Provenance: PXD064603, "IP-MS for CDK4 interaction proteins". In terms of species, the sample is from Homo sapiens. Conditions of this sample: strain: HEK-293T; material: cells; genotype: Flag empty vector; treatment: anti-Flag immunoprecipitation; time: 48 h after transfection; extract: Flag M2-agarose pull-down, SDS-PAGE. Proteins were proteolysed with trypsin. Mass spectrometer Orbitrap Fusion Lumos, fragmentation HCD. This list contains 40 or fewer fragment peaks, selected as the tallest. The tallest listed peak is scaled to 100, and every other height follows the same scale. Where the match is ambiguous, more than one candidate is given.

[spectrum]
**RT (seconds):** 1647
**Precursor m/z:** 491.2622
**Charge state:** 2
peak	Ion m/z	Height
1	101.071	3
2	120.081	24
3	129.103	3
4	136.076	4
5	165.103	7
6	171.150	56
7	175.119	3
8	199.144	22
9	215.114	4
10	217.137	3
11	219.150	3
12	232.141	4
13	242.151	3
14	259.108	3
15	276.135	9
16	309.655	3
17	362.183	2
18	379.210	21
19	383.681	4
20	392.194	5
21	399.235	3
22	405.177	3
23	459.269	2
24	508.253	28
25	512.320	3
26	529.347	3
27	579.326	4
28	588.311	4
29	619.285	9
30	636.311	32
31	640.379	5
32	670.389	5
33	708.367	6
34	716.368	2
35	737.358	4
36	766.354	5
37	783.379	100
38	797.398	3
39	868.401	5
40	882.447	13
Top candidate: unassigned